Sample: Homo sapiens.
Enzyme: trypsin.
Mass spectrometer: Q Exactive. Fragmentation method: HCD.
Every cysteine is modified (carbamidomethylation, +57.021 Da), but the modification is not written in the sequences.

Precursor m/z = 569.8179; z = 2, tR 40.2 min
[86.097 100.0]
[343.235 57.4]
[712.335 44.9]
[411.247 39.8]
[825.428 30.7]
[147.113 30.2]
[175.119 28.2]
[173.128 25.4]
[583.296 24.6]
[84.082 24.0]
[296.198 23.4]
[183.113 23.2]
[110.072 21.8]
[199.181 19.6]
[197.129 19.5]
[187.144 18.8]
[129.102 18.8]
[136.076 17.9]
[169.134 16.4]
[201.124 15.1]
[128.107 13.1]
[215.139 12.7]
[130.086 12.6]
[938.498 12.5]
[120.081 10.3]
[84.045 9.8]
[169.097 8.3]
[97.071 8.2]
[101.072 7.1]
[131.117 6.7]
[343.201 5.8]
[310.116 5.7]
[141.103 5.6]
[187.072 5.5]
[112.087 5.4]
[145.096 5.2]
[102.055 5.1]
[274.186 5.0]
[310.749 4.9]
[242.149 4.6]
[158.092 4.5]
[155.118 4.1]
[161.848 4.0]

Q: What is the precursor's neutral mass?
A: Computed: 1137.621 Da. Method: (m/z − 1.00728) × 2.

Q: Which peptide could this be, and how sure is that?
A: VTLLEGDHVR (99%)

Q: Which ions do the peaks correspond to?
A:
84.045: immonium E-H2O
86.097: immonium L/I
102.055: immonium E
110.072: immonium H
112.087: immonium R-NH3
158.092: y1-NH3
173.128: a2
175.119: y1
183.113: b2-H2O
187.072: EG internal
187.144: TL-CO internal
197.129: TL-H2O internal
201.124: b2
215.139: TL internal
274.186: y2
296.198: b3-H2O
310.116: GDH internal
411.247: y3
583.296: y5
712.335: y6
825.428: y7
938.498: y8

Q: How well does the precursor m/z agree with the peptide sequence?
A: The m/z should be 569.8144 in theory, so the error is +6.2 ppm.

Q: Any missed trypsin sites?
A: No, none.

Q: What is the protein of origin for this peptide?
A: Cold shock domain-containing protein E1 (CSDE1, O75534), residues 308 to 317.